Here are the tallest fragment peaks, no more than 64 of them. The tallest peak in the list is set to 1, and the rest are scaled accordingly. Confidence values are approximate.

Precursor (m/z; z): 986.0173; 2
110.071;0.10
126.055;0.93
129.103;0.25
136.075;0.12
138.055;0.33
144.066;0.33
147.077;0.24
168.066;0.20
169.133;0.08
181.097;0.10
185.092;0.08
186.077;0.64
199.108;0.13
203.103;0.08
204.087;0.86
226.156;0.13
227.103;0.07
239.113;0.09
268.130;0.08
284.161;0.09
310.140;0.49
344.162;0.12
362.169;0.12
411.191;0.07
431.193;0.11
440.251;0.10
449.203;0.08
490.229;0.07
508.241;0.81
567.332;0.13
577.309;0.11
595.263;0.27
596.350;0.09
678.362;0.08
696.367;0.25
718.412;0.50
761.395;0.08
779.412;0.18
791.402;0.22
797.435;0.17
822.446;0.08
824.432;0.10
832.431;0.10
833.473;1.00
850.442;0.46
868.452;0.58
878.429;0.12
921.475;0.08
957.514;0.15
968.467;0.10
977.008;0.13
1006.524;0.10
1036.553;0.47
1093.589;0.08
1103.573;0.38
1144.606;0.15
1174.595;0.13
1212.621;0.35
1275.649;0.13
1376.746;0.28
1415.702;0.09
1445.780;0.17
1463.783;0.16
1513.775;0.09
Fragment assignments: 147.077 -> y1 +Q, 310.140 -> y2 +Y, 411.191 -> y3 +T, 508.241 -> y4 +P, 595.263 -> y5 +S, 791.402 -> y7 +PV, 878.429 -> y8 +S, 1006.524 -> y9 +K, 1103.573 -> y10 +P, 1174.595 -> y11 +A, 1275.649 -> y12 +T, 1513.775 -> y14 +HT, 696.367 -> b7, 868.452 -> b9 +TA, 1093.589 -> b11 +PK, 1376.746 -> b14 +SPV, 1463.783 -> b15 +S, 490.229 -> y4-H2O, 440.251 -> b5-H2O, 577.309 -> b6-H2O, 678.362 -> b7-H2O, 779.412 -> b8-H2O, 850.442 -> b9-H2O, 1445.780 -> b15-H2O, 822.446 -> b17-H2O++, 977.008 -> p-H2O++, 181.097 -> int PT-H2O, 185.092 -> int SP, 199.108 -> int PT, 203.103 -> int TT, 226.156 -> int PK, 239.113 -> int TH, 284.161 -> int SPV, 344.162 -> int PTY-H2O, 362.169 -> int PTY, 449.203 -> int SPTY, 110.071 -> imm. H, 136.075 -> imm. Y
Candidate: AALTTHTTAPKSPVSPTYQ - 0.99
Precursor mass error: +4.6 ppm; Precursor neutral mass: 1970.020 Da; Residues whose order the peaks leave open: A1-T5, H6-T7, P13-V14

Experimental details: Sample source (organism): Diaphorina citri. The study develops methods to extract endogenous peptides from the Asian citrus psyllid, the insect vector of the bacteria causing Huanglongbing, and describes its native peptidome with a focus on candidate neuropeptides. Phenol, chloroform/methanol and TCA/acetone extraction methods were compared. Prep note: protease digestion skipped. The data come from Orbitrap Fusion Lumos.